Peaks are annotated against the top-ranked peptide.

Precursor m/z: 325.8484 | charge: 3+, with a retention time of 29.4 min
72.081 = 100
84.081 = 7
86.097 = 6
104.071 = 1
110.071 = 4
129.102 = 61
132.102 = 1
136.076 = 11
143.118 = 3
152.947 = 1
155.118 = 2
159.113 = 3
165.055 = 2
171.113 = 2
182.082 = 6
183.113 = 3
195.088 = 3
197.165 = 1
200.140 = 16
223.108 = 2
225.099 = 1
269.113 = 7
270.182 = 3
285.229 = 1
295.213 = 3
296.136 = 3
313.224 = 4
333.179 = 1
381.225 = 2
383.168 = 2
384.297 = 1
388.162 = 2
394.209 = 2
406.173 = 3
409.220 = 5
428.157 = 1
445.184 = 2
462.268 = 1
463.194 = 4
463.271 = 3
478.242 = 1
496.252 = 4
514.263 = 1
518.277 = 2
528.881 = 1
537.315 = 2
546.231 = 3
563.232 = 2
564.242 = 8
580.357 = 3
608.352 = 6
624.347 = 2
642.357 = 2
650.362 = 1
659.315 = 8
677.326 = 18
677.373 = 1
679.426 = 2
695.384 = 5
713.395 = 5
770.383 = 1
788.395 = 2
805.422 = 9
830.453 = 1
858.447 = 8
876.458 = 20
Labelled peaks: y1 +Y at 182.082, y2 +S at 269.113, y3 +H at 406.173, y4 +G at 463.194, y5 +T at 564.242, y6 +L at 677.326, y7 +K at 805.422, y8 +A at 876.458, b2 +VA at 171.113, y3-H2O at 388.162, y4-H2O at 445.184, y5-H2O at 546.231, y6-H2O at 659.315, y7-NH3 at 788.395, y7-H2O++ at 394.209, y8-H2O at 858.447, a2 at 143.118, internal GH at 195.088, internal AK at 200.140, internal HS at 225.099, internal TGH at 296.136, internal AKL at 313.224, internal TGHS at 383.168, internal LTGH at 409.220, imm(V) at 72.081, imm(K-NH3) at 84.081, imm(L/I) at 86.097, imm(H) at 110.071, imm(Y) at 136.076
Candidate: VAKLTGHSY
Est. probability: 99%
Calculated monoisotopic mass: 974.5185 Da | Error: +5.0 ppm | Explained intensity: 66% | Cleavages seen: 8 of 8 | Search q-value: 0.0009 | Species: Homo sapiens | Measured neutral mass: 974.523 Da | Stretches of unproven order: none

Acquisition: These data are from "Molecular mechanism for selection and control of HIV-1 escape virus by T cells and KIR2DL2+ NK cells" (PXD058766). Species in the dataset: Homo sapiens and Human immunodeficiency virus 1. Recorded for this sample: strain: CD4.221-C*12:02; material: B lymphoblastoid cells; treatment: HIV-1 NL4-3 PolV472A infection; genotype: virus Pol V472A mutant; time: 3 days post infection; extract: HLA class I peptides (W6/32 immunoprecipitation); fraction: even fraction pool. The peptides were measured without protease digestion. MS instrument: Q Exactive HF.